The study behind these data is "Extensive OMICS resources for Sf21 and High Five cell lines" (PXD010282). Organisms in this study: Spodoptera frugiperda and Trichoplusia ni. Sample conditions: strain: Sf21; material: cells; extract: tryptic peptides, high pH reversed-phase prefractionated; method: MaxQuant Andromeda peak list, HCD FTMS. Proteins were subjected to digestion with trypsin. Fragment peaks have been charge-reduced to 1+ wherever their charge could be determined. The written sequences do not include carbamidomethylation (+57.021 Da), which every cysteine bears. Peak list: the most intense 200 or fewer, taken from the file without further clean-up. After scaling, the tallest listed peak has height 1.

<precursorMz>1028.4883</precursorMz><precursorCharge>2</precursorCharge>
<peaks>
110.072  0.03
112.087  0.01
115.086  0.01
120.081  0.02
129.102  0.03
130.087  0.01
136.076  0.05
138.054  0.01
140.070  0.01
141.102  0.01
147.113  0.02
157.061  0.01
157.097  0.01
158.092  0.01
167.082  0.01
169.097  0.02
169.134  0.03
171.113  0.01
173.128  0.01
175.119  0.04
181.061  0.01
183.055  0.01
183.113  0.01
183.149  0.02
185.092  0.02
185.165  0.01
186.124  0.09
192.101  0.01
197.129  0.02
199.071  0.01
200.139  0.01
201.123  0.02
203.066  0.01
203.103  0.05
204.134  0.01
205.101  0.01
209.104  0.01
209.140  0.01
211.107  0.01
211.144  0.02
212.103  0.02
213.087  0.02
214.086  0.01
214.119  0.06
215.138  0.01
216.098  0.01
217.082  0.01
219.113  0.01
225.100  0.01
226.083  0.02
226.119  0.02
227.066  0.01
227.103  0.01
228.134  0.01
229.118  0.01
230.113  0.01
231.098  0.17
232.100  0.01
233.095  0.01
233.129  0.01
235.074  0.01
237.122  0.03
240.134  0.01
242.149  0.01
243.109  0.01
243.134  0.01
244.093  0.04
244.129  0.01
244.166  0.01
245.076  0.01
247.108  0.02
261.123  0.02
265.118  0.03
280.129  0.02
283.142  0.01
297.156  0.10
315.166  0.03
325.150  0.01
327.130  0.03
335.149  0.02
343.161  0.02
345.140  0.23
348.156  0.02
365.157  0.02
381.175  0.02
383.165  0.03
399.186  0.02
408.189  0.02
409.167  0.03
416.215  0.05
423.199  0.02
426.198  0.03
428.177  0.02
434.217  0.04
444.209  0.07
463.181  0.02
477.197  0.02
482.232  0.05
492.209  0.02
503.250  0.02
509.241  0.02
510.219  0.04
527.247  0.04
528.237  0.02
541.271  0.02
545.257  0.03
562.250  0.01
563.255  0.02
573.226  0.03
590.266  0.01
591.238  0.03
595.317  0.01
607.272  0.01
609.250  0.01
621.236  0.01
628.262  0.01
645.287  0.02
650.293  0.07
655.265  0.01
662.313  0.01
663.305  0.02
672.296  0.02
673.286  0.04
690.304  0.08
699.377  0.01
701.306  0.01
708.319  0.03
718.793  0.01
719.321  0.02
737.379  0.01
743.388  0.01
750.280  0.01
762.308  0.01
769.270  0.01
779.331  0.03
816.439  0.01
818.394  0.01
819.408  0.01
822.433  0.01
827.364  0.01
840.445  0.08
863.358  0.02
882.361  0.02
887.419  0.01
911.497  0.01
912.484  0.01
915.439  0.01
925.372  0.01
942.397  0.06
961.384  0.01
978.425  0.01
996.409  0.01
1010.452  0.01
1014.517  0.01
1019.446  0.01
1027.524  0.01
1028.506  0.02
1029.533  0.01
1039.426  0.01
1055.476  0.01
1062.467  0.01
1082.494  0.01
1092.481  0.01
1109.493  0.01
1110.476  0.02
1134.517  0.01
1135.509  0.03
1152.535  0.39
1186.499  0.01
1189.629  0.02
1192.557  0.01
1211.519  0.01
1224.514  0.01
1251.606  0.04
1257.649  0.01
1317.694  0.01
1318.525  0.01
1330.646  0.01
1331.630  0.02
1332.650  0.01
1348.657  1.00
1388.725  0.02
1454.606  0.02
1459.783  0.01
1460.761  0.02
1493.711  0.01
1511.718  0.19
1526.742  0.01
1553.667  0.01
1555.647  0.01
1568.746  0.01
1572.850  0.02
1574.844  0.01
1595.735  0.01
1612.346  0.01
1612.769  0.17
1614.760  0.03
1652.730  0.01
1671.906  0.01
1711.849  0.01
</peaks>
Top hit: TENVTYPVPIYESEVCR (confidence 99%)
Chemical formula: C90H138N22O31S
Theoretical neutral mass: 2054.9619 Da
Mass error: +0.1 ppm
Cleavages seen: 15 of 16
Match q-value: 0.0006
Neutral mass: 2054.962 Da
Stretches of unproven order: T1-E2
Matched peaks: 175.119 y1, 335.149 y2, 434.217 y3, 563.255 y4, 650.293 y5, 779.331 y6, 942.397 y7, 1055.476 y8, 1152.535 y9, 1251.606 y10, 1348.657 y11, 1511.718 y12, 1612.769 y13, 1711.849 y14, 231.098 b2, 345.140 b3, 444.209 b4, 545.257 b5, 708.319 b6, 1493.711 b13, 158.092 y1-NH3, 762.308 y6-NH3, 925.372 y7-NH3, 1134.517 y9-H2O, 1135.509 y9-NH3, 1330.646 y11-H2O, 1331.630 y11-NH3, 1595.735 y13-NH3, 213.087 b2-H2O, 327.130 b3-H2O, 426.198 b4-H2O, 527.247 b5-H2O, 690.304 b6-H2O, 887.419 b8-NH3, 203.103 a2, 416.215 a4, 169.134 internal PV-CO, 173.128 internal VT-CO, 183.113 internal VT-H2O, 183.149 internal PI-CO, 186.124 internal NV-CO, 197.129 internal PV, 199.071 internal ES-H2O, 201.123 internal VT, 211.107 internal EV-H2O, 211.144 internal PI, 214.119 internal NV, 216.098 internal EN-CO, 217.082 internal ES, 226.083 internal EN-H2O, 229.118 internal EV, 233.129 internal YP-CO, 237.122 internal TY-CO, 244.093 internal EN, 247.108 internal TY-H2O, 261.123 internal YP, 265.118 internal TY, 297.156 internal NVT-H2O, 315.166 internal NVT, 325.150 internal ENV-H2O, 343.161 internal ENV, 503.250 internal PIYE, 719.321 internal PIYESE, 112.087 immonium R-NH3, 136.076 immonium Y, 232.100 b2 isotope